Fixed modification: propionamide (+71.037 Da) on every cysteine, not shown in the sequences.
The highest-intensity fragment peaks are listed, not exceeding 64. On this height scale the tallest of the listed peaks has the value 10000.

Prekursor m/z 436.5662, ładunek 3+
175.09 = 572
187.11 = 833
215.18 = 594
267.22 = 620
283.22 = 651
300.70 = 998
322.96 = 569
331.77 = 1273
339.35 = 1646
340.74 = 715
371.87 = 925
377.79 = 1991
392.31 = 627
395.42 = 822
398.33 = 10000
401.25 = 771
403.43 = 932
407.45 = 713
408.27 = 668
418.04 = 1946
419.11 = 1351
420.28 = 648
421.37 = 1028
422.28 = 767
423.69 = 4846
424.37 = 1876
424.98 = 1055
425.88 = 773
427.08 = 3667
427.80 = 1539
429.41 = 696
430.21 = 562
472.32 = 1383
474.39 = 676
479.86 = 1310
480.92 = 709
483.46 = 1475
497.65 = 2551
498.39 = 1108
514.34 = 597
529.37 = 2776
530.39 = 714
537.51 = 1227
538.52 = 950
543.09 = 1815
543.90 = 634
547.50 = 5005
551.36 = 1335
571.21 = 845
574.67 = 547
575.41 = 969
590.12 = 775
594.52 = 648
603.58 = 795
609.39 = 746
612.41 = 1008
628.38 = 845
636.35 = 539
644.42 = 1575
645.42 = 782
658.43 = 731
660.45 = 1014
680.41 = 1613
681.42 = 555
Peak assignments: {"551.36": "y4", "680.41": "y5", "340.74": "y5++", "483.46": "y8++", "547.50": "y9++", "398.33": "y10+++", "215.18": "b2", "529.37": "b5", "628.38": "b6", "187.11": "a2", "530.39": "b5 13C", "681.42": "y5 13C"}
Likeliest peptide: DVKDAVEEFKK
Confidence: firm, 99%
Modified residues: none | Mass error: -0.1 ppm | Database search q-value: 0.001 | Measured neutral mass: 1306.677 Da | Order not fixed by the main ion series: D4-A5, E8-K11

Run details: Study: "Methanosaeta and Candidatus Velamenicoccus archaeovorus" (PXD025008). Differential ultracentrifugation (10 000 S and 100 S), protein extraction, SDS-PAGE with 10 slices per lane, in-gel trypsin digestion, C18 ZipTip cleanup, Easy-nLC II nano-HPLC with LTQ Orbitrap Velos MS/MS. Conditions of this sample: run type: fraction series; organism: Methanosaeta and Candidatus Velamenicoccus archaeovorus (enrichment culture); material: cells; medium: methanogenic medium with limonene as carbon source; extract: 10 000 S pellet (10kS cells); fraction: gel slice 04. Proteins were digested with trypsin. How were the spectra acquired? On LTQ Orbitrap Velos, using CID. Fragments were measured at unit resolution, so match them within 0.5 m/z.